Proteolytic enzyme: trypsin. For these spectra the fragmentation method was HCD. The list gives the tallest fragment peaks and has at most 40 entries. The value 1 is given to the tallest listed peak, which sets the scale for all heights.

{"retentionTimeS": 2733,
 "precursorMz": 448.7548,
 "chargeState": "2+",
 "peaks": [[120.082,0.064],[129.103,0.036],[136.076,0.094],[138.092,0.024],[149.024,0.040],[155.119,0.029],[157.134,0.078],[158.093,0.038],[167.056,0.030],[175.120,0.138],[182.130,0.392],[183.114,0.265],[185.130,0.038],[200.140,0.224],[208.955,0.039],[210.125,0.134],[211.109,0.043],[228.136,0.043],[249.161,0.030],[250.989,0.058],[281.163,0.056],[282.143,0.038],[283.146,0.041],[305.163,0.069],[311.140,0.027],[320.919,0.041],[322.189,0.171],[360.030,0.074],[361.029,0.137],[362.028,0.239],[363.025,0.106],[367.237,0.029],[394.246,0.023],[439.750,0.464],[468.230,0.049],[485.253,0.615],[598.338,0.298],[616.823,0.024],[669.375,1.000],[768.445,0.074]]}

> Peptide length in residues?
The peptide has 7 residues.

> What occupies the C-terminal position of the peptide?
R (arginine).

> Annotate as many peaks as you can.
120.082 imm. F, 136.076 imm. Y, 157.134 internal AL-CO, 158.093 y1-NH3, 175.120 y1, 185.130 internal AL, 200.140 a2, 210.125 b2-H2O, 211.109 b2-NH3, 228.136 b2, 281.163 b3-H2O, 282.143 b3-NH3, 283.146 internal YF-CO, 305.163 y2-NH3, 311.140 internal YF, 322.189 y2, 394.246 b4-H2O, 439.750 precursor-H2O^2, 468.230 y3-NH3, 485.253 y3, 598.338 y4, 669.375 y5, 768.445 y6

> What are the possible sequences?
QVALYFR, 0.99

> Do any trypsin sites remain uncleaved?
There are none.

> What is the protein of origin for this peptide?
Nuclear receptor subfamily 2 group E member 1 (NR2E1, Q9Y466), residues 102 to 108.

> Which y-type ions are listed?
y1, y2, y3, y4, y5 and y6.